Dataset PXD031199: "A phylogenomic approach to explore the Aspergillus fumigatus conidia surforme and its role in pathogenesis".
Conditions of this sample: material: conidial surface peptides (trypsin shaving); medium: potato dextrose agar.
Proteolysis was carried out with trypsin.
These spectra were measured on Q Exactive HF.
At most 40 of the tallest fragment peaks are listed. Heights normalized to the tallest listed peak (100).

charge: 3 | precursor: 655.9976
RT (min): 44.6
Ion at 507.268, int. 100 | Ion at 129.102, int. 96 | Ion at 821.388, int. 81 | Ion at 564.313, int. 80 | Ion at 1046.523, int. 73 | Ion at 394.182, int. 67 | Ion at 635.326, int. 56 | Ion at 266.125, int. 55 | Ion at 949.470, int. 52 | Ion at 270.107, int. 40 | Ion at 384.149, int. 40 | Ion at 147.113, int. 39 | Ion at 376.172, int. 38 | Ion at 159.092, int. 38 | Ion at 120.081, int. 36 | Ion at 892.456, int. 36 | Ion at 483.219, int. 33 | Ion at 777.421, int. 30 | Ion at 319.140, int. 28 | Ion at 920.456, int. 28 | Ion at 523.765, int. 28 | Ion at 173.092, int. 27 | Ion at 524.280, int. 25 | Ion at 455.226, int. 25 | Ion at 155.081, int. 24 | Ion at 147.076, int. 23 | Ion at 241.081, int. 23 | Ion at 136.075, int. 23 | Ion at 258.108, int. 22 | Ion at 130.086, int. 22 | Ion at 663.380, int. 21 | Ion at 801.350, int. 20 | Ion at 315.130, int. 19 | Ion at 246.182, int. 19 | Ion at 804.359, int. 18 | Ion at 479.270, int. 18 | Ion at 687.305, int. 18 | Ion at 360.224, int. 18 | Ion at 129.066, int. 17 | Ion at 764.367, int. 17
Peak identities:
mz,ion
120.081,F immonium
129.102,y1-H2O
130.086,y1-NH3
147.113,y1
155.081,internal PG
246.182,y2
258.108,internal QE
266.125,b2
270.107,internal PGD
315.130,internal QEG
319.140,internal GFN
360.224,y3
376.172,b3-H2O
384.149,internal PGDN
394.182,b3
479.270,a4
483.219,internal PGDNV
507.268,b4
523.765,y10^2+
564.313,y5
635.326,b5
663.380,y6
764.367,b6
777.421,y7
804.359,b7-NH3
821.388,b7
892.456,y8
920.456,b8
949.470,y9
1046.523,y10
Candidates, best first:
* HQQLQEGVPGDNVGFNVK 99%
Molecular formula: C85H132N26O28
Theoretical neutral mass: 1964.9704 Da
Precursor mass error: +0.3 ppm
Bond coverage: 15 of 17
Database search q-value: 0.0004
Measured neutral mass: 1964.971 Da
Specificity: one end was not made by the enzyme
Stretches of unproven order: H1-Q2, G14-F15